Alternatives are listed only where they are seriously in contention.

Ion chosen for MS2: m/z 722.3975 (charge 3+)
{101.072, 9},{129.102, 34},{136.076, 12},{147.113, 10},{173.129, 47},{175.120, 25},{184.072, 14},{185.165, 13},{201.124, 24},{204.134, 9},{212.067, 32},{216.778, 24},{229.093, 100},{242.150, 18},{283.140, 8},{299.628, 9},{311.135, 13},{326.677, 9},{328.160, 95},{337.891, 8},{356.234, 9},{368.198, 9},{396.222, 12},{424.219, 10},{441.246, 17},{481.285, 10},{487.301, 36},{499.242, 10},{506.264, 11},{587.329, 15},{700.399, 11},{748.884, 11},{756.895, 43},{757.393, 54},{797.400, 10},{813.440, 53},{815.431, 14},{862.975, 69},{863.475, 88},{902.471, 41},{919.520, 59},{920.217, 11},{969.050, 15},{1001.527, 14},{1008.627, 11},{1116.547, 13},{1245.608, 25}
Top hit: NNVIVIGATNRPNSIDQALR
Certainty: 90%
Modified residues: none | Elemental formula: C91H157N31O30 | Mass error: -0.3 ppm | Explained intensity: 68% | Bond coverage: 7 of 19 | Protein match: Transitional endoplasmic reticulum ATPase (H312_01968, A0A059F104) | Protein positions: 342-361 | Measured neutral mass: 2164.171 Da | Residues the ladder does not order: G7-D16, Q17-L19
Peak identities:
  175.120 y1
  487.301 y4
  756.895 y14²⁺
  813.440 y15²⁺
  862.975 y16²⁺
  919.520 y17²⁺
  969.050 y18²⁺
  229.093 b2
  328.160 b3
  441.246 b4
  212.067 b2-NH3
  311.135 b3-NH3
  424.219 b4-NH3
  173.129 internal-SI-CO
  201.124 internal-SI
  242.150 internal-IGA
  101.072 immonium Q
  757.393 y14²⁺+i
  863.475 y16²⁺+i

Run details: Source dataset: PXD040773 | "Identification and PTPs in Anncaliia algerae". Biological source: Anncaliia algerae. The study sought new polar tube proteins of the microsporidian Anncaliia algerae. Polar tubes were purified from germinated spores, and their proteins were extracted in three ways (total extract, SDS extract, and sequential SDS then DTT extract) and identified by LC-MS/MS. Experimental condition: material: purified polar tubes from germinated spores; extract: total extract: 2.5% SDS with 100 mM DTT. The sample was digested using trypsin. The peptide ions were fragmented by HCD; the mass spectrometer was Q Exactive HF.